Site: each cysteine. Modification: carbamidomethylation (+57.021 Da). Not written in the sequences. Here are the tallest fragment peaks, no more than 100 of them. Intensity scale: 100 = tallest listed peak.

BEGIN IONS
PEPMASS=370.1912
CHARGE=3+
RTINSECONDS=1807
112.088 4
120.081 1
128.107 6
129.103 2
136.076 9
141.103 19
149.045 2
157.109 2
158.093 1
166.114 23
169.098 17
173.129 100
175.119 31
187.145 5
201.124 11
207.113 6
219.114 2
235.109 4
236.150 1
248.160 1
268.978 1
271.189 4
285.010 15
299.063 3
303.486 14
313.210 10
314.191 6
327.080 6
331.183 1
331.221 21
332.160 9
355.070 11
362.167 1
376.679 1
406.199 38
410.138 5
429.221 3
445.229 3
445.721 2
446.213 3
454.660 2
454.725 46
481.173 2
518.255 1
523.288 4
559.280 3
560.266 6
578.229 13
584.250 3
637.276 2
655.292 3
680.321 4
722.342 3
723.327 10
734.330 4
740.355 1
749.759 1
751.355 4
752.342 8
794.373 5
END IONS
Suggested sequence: SLPAYMDRR [very strong, 99%]
Theoretical neutral mass: 1107.5495 Da
Explained intensity: 81%
Cleavages seen: 5 of 8
Order not fixed by the main ion series: S1-L2, Y5-D7
Fragment ions: imm(R-17) 112.088; imm(Y) 136.076; int. PA-28 141.103; y1-18 157.109; y1-17 158.093; y2^2+ 166.114; int. PA 169.098; a2 173.129; y1 175.119; b2 201.124; int. AY-28 207.113; int. AY 235.109; y7^3+ 303.486; y2-18 313.210; y2-17 314.191; y2 331.221; int. PAY 332.160; y5-17^2+ 362.167; y6^2+ 406.199; int. YMD 410.138; y3-17 429.221; y7-18^2+ 445.721; y7-17^2+ 446.213; y7^2+ 454.725; int. AYMD 481.173; y4-18 559.280; y4-17 560.266; int. PAYMD 578.229; y5-18 722.342; y5-17 723.327; int. PAYMDR 734.330; y5 740.355

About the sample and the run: Sampled organism(s): Homo sapiens. The data were collected using HCD fragmentation.